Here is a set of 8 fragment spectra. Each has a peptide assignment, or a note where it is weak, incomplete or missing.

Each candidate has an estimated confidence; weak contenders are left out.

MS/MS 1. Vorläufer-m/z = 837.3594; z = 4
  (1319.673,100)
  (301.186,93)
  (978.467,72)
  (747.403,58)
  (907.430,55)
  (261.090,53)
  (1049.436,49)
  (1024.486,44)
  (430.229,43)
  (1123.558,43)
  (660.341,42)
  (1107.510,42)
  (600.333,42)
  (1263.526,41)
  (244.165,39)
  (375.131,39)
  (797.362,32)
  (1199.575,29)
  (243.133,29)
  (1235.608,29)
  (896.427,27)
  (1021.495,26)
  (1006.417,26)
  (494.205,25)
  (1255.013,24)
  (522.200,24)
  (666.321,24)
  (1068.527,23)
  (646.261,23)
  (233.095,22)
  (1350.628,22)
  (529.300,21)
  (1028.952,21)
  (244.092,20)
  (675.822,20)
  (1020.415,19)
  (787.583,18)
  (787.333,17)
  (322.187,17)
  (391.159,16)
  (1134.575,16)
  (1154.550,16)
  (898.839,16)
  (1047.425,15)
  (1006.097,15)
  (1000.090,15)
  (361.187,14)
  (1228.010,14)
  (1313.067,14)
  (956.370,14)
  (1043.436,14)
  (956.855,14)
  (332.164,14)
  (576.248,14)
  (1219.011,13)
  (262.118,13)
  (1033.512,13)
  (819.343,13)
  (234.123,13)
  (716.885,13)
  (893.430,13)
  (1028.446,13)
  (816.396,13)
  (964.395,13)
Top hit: TVMENFVAFVDKC[+57.0215]C[+57.0215]AADDKEAC[+57.0215]FAVEGPK with a calcium ion in place of two protons (+37.947 Da); the site is not settled
How sure: fairly high
Fragment ions:
244.165 y_2
301.186 y_3
430.229 y_4
529.300 y_5
600.333 y_6
747.403 y_7
907.430 y_8
978.467 y_9
1107.510 y_10
1235.608 y_11
1350.628 y_12
675.822 y_12^2
964.395 y_17^2
1028.446 y_18^2
1228.010 y_21^2
1263.526 y_22^2
1313.067 y_23^2
1049.436 y_27^3
787.333 y_27^4
332.164 b_3
1219.011 y_21-H2O^2
1255.013 y_22-NH3^2
233.095 int(ME-CO)
234.123 int(NF-CO)
244.092 int(EN)
261.090 int(ME)
262.118 int(NF)
361.187 int(NFV)
375.131 int(MEN)
391.159 int(ENF)
522.200 int(MENF)
787.583 y_27^4 isotope
1028.952 y_18^2 isotope

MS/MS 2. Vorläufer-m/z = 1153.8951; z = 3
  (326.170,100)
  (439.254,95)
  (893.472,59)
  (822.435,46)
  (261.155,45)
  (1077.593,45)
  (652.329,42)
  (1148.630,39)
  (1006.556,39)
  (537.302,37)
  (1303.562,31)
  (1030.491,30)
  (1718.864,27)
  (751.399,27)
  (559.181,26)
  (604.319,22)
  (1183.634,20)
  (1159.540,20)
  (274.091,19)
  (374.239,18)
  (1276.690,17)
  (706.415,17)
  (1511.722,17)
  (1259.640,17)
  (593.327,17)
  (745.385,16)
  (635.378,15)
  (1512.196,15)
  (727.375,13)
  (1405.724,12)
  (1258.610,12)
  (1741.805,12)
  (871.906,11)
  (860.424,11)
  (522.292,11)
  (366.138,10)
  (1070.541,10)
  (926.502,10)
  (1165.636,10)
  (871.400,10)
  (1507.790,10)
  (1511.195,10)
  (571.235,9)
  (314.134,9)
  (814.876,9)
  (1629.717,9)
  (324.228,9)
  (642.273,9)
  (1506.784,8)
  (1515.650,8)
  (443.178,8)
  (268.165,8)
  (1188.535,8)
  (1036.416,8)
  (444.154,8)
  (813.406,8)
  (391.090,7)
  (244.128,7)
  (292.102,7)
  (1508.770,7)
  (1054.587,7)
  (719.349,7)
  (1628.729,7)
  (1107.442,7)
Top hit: LRLDTLYTGC[+57.0215]TDVTGEEYLVEPVDDGPGAFR as its M+1 isotope
How sure: low
Fragment ions:
604.319 y_6
719.349 y_7
1030.491 y_10
1159.540 y_11
1258.610 y_12

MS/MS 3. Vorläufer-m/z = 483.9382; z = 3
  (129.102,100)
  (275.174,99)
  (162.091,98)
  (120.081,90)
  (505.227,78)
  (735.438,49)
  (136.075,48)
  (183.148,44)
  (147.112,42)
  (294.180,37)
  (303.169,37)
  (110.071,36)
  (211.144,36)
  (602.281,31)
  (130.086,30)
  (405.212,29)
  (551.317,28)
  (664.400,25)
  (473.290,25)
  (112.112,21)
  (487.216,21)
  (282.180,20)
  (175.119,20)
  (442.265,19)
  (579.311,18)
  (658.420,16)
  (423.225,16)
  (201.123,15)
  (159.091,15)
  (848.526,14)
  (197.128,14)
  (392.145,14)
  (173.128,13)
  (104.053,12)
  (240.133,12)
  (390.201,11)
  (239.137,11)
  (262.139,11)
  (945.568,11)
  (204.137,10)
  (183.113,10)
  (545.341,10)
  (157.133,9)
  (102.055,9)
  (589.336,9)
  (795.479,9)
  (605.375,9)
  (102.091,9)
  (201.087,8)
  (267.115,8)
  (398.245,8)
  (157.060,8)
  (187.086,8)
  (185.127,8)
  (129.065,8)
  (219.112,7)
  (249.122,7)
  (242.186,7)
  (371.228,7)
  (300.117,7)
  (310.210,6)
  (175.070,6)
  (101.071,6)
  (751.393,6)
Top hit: [+26.0157]-IYSDPLALKEFK
How sure: fairly high
Mass error: +0.9 ppm; Intensity explained: 69%; Stretches of unproven order: I1-Y2
Fragment ions:
147.112 y_1
294.180 y_2
423.225 y_3
551.317 y_4
664.400 y_5
735.438 y_6
848.526 y_7
945.568 y_8
473.290 y_8^2
303.169 b_2
390.201 b_3
505.227 b_4
602.281 b_5
129.102 y_1-H2O
130.086 y_1-NH3
405.212 y_3-H2O
487.216 b_4-H2O
112.112 a_1
275.174 a_2
157.133 int(LA-CO)
183.148 int(PL-CO)
185.127 int(LA)
211.144 int(PL)
242.186 int(LK)
282.180 int(PLA)
300.117 int(SDP)
371.228 int(LKE)
442.265 int(ALKE)
102.055 imm(E)
120.081 imm(F)
136.075 imm(Y)

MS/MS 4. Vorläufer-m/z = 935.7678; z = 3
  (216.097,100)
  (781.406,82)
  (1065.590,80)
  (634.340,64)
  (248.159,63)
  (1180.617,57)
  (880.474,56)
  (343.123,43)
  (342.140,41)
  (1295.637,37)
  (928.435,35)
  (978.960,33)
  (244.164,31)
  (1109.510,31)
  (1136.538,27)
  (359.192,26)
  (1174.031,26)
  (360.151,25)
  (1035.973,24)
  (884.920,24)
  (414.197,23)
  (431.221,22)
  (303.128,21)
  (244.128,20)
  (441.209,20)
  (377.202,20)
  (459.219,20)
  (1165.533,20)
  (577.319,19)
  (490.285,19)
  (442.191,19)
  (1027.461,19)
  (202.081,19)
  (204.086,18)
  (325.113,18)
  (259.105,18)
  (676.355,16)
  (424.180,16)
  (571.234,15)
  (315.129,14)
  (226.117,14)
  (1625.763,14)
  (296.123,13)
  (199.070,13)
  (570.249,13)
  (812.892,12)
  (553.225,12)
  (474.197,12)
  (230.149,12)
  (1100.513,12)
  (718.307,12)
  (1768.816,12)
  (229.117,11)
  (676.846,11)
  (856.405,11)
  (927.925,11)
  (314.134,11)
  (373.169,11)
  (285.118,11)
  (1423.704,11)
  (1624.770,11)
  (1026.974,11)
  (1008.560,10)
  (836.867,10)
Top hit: TNSGVEFNTSGSSNQDN[+0.9840]GKVFGSLETK
How sure: high
Molecular formula: C116H181N33O48; Mass error: +2.8 ppm; Intensity explained: 84%; Stretches of unproven order: T1-N2, S13-N14, T26-K27
Fragment ions:
248.159 y_2
377.202 y_3
490.285 y_4
577.319 y_5
634.340 y_6
781.406 y_7
880.474 y_8
1008.560 y_9
1065.590 y_10
1180.617 y_11
1295.637 y_12
1423.704 y_13
1624.770 y_15
812.892 y_15^2
856.405 y_16^2
1768.816 y_17
884.920 y_17^2
928.435 y_18^2
978.960 y_19^2
1035.973 y_20^2
1109.510 y_21^2
1174.031 y_22^2
216.097 b_2
303.128 b_3
360.151 b_4
459.219 b_5
230.149 y_2-H2O
359.192 y_3-H2O
1026.974 y_20-H2O^2
1027.461 y_20-NH3^2
1100.513 y_21-H2O^2
1165.533 y_22-NH3^2
199.070 b_2-NH3
285.118 b_3-H2O
342.140 b_4-H2O
343.123 b_4-NH3
441.209 b_5-H2O
442.191 b_5-NH3
570.249 b_6-H2O
571.234 b_6-NH3
718.307 b_7-NH3
431.221 a_5
202.081 int(NS)
226.117 int(SGV-H2O)
229.117 int(VE)
244.128 int(SGV)
259.105 int(NSG)
373.169 int(SGVE)
1625.763 y_15 isotope

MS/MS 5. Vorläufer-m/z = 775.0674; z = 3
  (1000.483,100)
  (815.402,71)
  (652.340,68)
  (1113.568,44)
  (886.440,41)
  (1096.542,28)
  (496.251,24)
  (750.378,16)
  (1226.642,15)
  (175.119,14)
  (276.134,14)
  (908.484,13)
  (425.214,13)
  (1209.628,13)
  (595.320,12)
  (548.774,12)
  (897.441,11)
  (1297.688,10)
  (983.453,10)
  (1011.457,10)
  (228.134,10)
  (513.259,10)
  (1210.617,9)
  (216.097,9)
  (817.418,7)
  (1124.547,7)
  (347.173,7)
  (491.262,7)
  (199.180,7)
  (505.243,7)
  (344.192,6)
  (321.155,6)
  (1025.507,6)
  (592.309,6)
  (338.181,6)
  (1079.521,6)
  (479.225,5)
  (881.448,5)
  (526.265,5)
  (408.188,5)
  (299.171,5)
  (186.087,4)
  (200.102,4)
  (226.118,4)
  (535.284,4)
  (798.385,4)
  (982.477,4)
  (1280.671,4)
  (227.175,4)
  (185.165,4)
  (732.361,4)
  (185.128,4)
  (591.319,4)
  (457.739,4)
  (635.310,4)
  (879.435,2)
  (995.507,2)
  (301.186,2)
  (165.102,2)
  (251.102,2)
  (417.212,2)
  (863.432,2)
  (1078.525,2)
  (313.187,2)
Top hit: TNKFTSAFQALINAYGVASYR as its M+1 isotope
How sure: high
Molecular formula: C106H160N28O31; Intensity explained: 87%; Stretches of unproven order: T1-N2, S6-A7
Fragment ions:
175.119 y_1
338.181 y_2
425.214 y_3
496.251 y_4
595.320 y_5
652.340 y_6
815.402 y_7
886.440 y_8
1000.483 y_9
1113.568 y_10
1226.642 y_11
1297.688 y_12
216.097 b_2
344.192 b_3
491.262 b_4
592.309 b_5
750.378 b_7
897.441 b_8
1025.507 b_9
513.259 b_9^2
1096.542 b_10
548.774 b_10^2
1209.628 b_11
321.155 y_2-NH3
408.188 y_3-NH3
479.225 y_4-NH3
635.310 y_6-NH3
798.385 y_7-NH3
982.477 y_9-H2O
983.453 y_9-NH3
1280.671 y_12-NH3
732.361 b_7-H2O
879.435 b_8-H2O
1078.525 b_10-H2O
1079.521 b_10-NH3
185.128 int(AL)
186.087 int(NA)
199.180 int(LI-CO)
200.102 int(QA)
227.175 int(LI)
228.134 int(IN)
251.102 int(SY)
276.134 int(FQ)
299.171 int(INA)
313.187 int(QAL)
347.173 int(AFQ)

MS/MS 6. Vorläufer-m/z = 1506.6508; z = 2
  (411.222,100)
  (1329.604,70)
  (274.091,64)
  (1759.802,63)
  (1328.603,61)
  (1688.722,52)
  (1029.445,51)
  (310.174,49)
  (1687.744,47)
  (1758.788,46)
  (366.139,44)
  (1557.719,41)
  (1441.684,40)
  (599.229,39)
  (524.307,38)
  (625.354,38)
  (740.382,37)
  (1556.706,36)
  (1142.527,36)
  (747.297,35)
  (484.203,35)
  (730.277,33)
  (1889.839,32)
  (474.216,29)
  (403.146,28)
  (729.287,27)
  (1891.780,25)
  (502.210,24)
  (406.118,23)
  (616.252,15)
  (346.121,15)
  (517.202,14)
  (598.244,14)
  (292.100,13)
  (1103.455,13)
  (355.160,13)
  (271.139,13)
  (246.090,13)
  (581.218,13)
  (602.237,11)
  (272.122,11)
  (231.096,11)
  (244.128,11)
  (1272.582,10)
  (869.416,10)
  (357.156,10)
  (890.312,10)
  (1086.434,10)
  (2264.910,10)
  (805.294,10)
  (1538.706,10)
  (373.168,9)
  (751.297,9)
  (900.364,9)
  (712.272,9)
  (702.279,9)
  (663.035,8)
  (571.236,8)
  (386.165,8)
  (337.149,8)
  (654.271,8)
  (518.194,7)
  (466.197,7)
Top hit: TEDGVNMC[+57.0215]TLMAMDLGELC[+57.0215]EDTITYK as its M+2 isotope
How sure: low
Runners-up: TEDGVNMC[+57.0215]TLMAMDLGELC[+57.0215]EDTLTYK as its M+2 isotope [low]
These differ only by I and L, which have the same mass.
Fragment ions, taking the likeliest candidate:
310.174 y_2
411.222 y_3
524.307 y_4
625.354 y_5
740.382 y_6
869.416 y_7
1029.445 y_8
1142.527 y_9
1328.603 y_11
1441.684 y_12
1556.706 y_13
1687.744 y_14
1758.788 y_15
1889.839 y_16
231.096 b_2
346.121 b_3
403.146 b_4
502.210 b_5
616.252 b_6
747.297 b_7
1538.706 y_13-H2O
484.203 b_5-H2O
598.244 b_6-H2O
599.229 b_6-NH3
729.287 b_7-H2O
730.277 b_7-NH3
890.312 b_8-NH3
1103.455 b_10-H2O
474.216 a_5
246.090 int(NM)
271.139 int(GVN)
272.122 int(DGV)
386.165 int(DGVN)
406.118 int(NMC[+57.0215])
1329.604 y_11 isotope
1557.719 y_13 isotope
1759.802 y_15 isotope

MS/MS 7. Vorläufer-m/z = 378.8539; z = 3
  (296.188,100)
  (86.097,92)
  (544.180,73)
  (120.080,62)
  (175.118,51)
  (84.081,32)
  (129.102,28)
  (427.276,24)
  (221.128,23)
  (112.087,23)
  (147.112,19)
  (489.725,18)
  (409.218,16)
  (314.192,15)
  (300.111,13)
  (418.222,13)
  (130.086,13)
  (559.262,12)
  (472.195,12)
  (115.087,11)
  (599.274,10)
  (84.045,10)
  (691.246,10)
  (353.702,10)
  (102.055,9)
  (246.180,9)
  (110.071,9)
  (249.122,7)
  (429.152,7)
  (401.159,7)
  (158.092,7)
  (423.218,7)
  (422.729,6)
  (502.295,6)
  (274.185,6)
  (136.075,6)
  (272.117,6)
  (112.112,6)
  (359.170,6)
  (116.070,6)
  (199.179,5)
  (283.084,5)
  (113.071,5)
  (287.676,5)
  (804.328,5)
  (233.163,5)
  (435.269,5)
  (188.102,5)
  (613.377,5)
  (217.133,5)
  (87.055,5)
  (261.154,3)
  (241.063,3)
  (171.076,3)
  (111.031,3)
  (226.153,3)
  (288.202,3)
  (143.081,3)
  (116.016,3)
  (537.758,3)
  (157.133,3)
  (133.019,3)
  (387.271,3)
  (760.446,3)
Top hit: C[+39.9949]REDFLRR
How sure: medium
Fragment ions:
175.118 y_1
296.188 y_4^2
353.702 y_5^2
418.222 y_6^2
300.111 b_2
429.152 b_3
544.180 b_4
691.246 b_5
804.328 b_6
158.092 y_1-NH3
314.192 y_2-NH3
427.276 y_3-NH3
287.676 y_4-NH3^2
409.218 y_6-H2O^2
283.084 b_2-NH3
116.016 a_1
272.117 a_2
401.159 a_3
84.045 imm(E-H2O)
86.097 imm(L/I)
102.055 imm(E)
112.087 imm(R-NH3)
120.080 imm(F)

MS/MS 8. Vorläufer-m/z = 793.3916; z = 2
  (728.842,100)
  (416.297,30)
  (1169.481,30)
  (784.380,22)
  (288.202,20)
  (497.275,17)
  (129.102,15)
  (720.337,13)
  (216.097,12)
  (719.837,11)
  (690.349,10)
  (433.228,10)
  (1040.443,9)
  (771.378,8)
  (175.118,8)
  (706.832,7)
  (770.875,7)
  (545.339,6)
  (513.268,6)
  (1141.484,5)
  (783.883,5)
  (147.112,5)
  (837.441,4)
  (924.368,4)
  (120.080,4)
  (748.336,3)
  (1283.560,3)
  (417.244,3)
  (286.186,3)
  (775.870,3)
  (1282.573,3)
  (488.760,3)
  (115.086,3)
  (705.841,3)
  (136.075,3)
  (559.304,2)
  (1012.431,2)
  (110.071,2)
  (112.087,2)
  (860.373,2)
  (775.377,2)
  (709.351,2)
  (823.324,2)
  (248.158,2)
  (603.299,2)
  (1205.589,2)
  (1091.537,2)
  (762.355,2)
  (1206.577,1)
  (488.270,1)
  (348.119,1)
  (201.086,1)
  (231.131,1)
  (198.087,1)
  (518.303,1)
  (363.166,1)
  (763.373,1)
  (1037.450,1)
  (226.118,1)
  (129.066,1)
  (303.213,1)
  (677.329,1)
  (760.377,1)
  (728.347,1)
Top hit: TNFNDRYEEIRK as its M+1 isotope
How sure: high
Molecular formula: C68H105N21O23; Intensity explained: 48%; Stretches of unproven order: T1-N2, N4-D5, Y7-E8
Fragment ions:
147.112 y_1
303.213 y_2
416.297 y_3
545.339 y_4
837.441 y_6
497.275 y_7^2
216.097 b_2
363.166 b_3
748.336 b_6
1040.443 b_8
1169.481 b_9
1282.573 b_10
719.837 b_11^2
129.102 y_1-H2O
286.186 y_2-NH3
488.270 y_7-H2O^2
488.760 y_7-NH3^2
1091.537 y_8-NH3
1205.589 y_9-NH3
603.299 y_9-NH3^2
198.087 b_2-H2O
720.337 a_6
1141.484 a_9
783.883 p-H2O^2
784.380 p-NH3^2
112.087 imm(R-NH3)
120.080 imm(F)
136.075 imm(Y)

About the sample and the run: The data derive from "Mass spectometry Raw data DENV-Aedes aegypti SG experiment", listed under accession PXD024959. Organisms in this study: Aedes aegypti and Dengue virus. The protease here was trypsin.